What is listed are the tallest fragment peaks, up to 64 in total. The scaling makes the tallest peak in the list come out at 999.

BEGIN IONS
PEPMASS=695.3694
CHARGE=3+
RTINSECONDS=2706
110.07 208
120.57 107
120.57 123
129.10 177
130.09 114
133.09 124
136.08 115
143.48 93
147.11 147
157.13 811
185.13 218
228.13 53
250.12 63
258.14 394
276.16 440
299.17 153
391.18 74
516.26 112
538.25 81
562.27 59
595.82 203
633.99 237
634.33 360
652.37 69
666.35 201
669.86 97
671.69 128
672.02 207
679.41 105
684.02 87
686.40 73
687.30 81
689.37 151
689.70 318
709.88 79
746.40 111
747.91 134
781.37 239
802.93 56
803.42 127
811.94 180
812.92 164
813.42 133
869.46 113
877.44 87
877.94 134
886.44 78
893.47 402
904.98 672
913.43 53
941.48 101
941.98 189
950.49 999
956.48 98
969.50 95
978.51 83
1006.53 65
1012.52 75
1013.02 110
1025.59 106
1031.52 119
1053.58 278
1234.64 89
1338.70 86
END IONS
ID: ALNYQRPPLHIDKFDEK
Match confidence: almost certain
Calculated monoisotopic mass: 2083.0851 Da | Precursor error: +0.6 ppm | Intensity explained: 82% | Protein: Mitotic chromosome and X-chromosome-associated protein mix-1 (mix-1, Q09591) | Protein positions: 508-524 | Observed mass: 2083.086 Da | Order not fixed by the main ion series: P7-L9
Annotation: 110.07 [immonium H], 129.10 [y1-H2O], 130.09 [y1-NH3], 136.08 [immonium Y], 147.11 [y1], 157.13 [a2], 185.13 [b2], 228.13 [internal-LN], 258.14 [y2-H2O], 276.16 [y2], 299.17 [b3], 391.18 [y3], 516.26 [y8²⁺], 538.25 [y4], 562.27 [internal-NYQR], 595.82 [b10²⁺], 633.99 [y15³⁺], 634.33 [y15³⁺ M+1], 652.37 [b11²⁺], 666.35 [y5], 669.86 [y11²⁺], 671.69 [y16³⁺], 672.02 [y16³⁺ M+1], 689.37 [precursor-H2O³⁺], 689.70 [precursor-NH3³⁺], 709.88 [b12²⁺], 746.40 [b6], 747.91 [y12²⁺], 781.37 [y6], 802.93 [y13-H2O²⁺], 803.42 [y13-NH3²⁺], 811.94 [y13²⁺], 877.44 [y7-NH3], 893.47 [y14²⁺], 904.98 [b15²⁺], 941.48 [y15-H2O²⁺], 941.98 [y15-NH3²⁺], 950.49 [y15²⁺], 969.50 [b16²⁺], 1025.59 [a9], 1031.52 [y8], 1053.58 [b9], 1338.70 [y11]

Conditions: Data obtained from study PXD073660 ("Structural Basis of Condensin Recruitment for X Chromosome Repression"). The sample was obtained from Caenorhabditis elegans. Digestion was done with trypsin. Instrument used: Orbitrap Ascend.